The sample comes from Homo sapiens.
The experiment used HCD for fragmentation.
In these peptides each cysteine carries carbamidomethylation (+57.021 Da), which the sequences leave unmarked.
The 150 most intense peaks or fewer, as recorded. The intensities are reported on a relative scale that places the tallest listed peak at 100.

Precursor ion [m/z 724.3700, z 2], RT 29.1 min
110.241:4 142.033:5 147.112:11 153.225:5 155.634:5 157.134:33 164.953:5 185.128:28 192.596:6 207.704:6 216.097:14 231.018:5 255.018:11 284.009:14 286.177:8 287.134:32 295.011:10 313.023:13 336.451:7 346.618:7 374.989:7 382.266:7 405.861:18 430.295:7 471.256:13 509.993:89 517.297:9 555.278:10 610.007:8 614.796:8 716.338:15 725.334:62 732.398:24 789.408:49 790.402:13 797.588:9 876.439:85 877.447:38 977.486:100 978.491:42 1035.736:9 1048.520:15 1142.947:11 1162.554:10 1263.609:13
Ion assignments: [(147.112, "y1"), (157.134, "a2"), (185.128, "b2"), (216.097, "internal TN"), (286.177, "b3"), (287.134, "internal TNA"), (471.256, "b5"), (517.297, "y4"), (555.278, "b6-NH3"), (789.408, "y8"), (876.439, "y9"), (877.447, "y9 iso1"), (977.486, "y10"), (978.491, "y10 iso1"), (1048.520, "y11"), (1263.609, "y13")]
Match: AITNATSGGSAEQIK [99%]
Molecular formula: C59H102N18O24 | Monoisotopic mass: 1446.7314 Da | Precursor error: -4.1 ppm | Intensity explained: 55% | Bond coverage: 8 of 14 | Protein match: Importin subunit alpha-5 (KPNA1, P52294) | Residues: 403-417 | Measured neutral mass: 1446.725 Da